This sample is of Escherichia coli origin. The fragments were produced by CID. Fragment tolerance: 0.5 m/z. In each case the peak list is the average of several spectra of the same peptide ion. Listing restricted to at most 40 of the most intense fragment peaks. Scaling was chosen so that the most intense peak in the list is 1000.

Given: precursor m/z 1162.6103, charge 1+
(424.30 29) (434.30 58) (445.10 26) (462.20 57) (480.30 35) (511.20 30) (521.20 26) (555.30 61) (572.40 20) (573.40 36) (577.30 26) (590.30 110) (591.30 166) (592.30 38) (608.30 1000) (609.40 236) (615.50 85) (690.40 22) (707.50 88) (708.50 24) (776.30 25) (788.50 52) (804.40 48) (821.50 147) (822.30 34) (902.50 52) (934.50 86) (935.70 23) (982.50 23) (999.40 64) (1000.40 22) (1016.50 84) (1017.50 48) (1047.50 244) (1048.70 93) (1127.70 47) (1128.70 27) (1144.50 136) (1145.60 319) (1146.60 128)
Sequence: DLLNVPSNYK - 99%
Modified residues: none
Chemical formula: C52H83N13O17
Theoretical neutral mass: 1161.6030 Da
Intensity explained: 73%
Bonds covered: 6 of 9
Organism: Escherichia coli
Fragment matches:
608.30  y5
1145.60  precursor-NH3
1047.50  y9
609.40  y5 M+1
591.30  y5-NH3
821.50  y7
1144.50  precursor-H2O
590.30  y5-H2O
1048.70  y9 M+1
707.50  y6
934.50  y8
1016.50  b9
1017.50  b9 M+1
592.30  y5-NH3 M+1
708.50  y6 M+1